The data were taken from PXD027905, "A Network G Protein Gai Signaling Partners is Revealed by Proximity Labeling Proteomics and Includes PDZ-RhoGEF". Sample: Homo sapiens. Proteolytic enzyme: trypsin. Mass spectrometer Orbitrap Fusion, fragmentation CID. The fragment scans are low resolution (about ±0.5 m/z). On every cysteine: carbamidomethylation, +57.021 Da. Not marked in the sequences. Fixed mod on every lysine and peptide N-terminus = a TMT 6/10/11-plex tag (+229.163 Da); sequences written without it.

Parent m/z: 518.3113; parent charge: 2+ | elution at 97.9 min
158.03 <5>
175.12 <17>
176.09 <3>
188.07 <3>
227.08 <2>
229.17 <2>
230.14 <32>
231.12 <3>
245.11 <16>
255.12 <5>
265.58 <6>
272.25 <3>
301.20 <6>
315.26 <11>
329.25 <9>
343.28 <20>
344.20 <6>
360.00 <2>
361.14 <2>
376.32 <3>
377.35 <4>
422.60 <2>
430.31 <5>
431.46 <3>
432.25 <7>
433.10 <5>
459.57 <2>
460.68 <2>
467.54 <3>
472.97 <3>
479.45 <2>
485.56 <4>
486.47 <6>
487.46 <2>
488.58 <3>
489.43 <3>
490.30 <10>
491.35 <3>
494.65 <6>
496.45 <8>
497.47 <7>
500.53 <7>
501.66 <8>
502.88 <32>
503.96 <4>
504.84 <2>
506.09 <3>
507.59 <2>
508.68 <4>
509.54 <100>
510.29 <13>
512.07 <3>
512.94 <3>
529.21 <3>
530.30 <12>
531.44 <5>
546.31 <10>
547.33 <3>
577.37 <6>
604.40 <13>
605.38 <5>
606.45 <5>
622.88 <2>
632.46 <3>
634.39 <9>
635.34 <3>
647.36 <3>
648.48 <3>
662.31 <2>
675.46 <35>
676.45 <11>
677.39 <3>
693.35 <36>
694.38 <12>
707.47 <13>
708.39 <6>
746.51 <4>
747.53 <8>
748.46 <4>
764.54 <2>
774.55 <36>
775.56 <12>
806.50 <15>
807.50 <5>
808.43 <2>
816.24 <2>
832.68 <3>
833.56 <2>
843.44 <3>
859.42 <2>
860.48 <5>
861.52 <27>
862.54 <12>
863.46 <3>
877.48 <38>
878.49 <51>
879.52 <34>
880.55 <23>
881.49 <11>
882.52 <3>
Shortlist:
- LFNAVSR	high
Mods: only the fixed ones; Precursor error: +0.5 ppm; Intensity explained: 42%; Cleavages seen: 6 of 6; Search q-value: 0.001; From protein: Transient receptor potential cation channel subfamily V member 2 (TRPV2, Q9Y5S1); Location: 79-85; Protein's organism: Homo sapiens; Measured neutral mass: 1034.608 Da; Residues the ladder does not order: none
Peak assignments: 175.12 -> y1 | 245.11 -> y2-NH3 | 315.26 -> a1 | 343.28 -> b1 | 432.25 -> y4 | 490.30 -> b2 | 491.35 -> b2 isotope | 509.54 -> precursor-H2O++ | 546.31 -> y5 | 547.33 -> y5 isotope | 604.40 -> b3 | 605.38 -> b3 isotope | 675.46 -> b4 | 676.45 -> b4 isotope | 693.35 -> y6 | 694.38 -> y6 isotope | 774.55 -> b5 | 775.56 -> b5 isotope | 861.52 -> b6 | 862.54 -> b6 isotope